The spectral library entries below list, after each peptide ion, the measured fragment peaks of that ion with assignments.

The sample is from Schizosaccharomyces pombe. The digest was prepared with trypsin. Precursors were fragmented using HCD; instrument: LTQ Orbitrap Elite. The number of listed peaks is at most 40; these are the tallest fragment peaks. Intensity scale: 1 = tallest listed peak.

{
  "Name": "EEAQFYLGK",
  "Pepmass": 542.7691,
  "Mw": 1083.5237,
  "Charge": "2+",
  "ions": [[129.102,0.061,"y1-18"],[136.075,0.042,"immonium Y"],[147.113,0.078,"y1"],[186.124,0.079,"y2-18"],[187.108,0.071,"y2-17"],[195.076,0.108],[200.103,0.261,"internal AQ"],[204.134,0.766,"y2"],[213.087,0.175],[231.097,0.365,"a2"],[241.082,0.333,"b2-18"],[259.092,0.258,"b2"],[284.123,0.095],[311.136,0.074,"internal FY"],[312.118,0.264,"b3-18"],[317.218,0.430,"y3"],[329.146,0.226,"internal EAQ"],[330.130,0.040,"b3"],[347.172,0.040,"internal AQF"],[369.203,0.066],[378.207,0.104,"y6^2"],[405.213,0.168,"y7-17^2"],[412.184,0.050],[413.727,0.100,"y7^2"],[422.167,0.055],[440.177,0.316,"b4-18"],[480.281,0.532,"y4"],[559.251,0.056],[570.220,0.061],[587.246,0.301,"b5-18"],[627.350,1.000,"y5"],[664.308,0.079],[737.400,0.041],[738.382,0.296,"y6-17"],[750.307,0.083,"b6-18"],[755.408,0.365,"y6"],[809.421,0.130,"y7-17"],[826.445,0.806,"y7"],[868.399,0.060],[955.484,0.067,"y8"]]
}
Confidence in the match: 99%

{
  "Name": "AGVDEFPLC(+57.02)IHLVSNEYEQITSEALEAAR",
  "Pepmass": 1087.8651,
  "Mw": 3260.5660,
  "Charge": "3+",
  "ions": [[317.193,0.108,"y3"],[343.160,0.138,"b4"],[373.136,0.065],[444.208,0.073,"a5"],[446.236,0.082,"y4"],[472.204,0.198,"b5"],[520.204,0.112],[559.318,0.099,"y5"],[591.276,0.106,"a6"],[601.259,0.084,"b6-18"],[619.271,0.288,"b6"],[630.355,0.169,"y6"],[759.396,0.170,"y7"],[833.462,0.083],[846.429,0.389,"y8"],[947.477,1.000,"y9"],[1037.473,0.066,"b18^2"],[1037.983,0.126,"b18^2 13C"],[1060.558,0.295,"y10"],[1082.174,0.109,"precursor-17^3"],[1101.514,0.207,"b19^2"],[1102.496,0.087],[1144.542,0.074],[1158.057,0.197,"b20^2"],[1188.628,0.179,"y11"],[1189.605,0.115],[1209.070,0.069],[1217.058,0.084],[1313.619,0.113,"y23-17^2"],[1317.652,0.178,"y12"],[1322.159,0.772,"y23^2"],[1323.139,0.558],[1395.701,0.299,"y24^2"],[1451.717,0.171,"b13"],[1455.664,0.074],[1460.178,0.078],[1480.704,0.100,"y13"],[1517.744,0.136,"y26^2"],[1518.224,0.192],[1810.794,0.065]]
}
Confidence in the match: 99%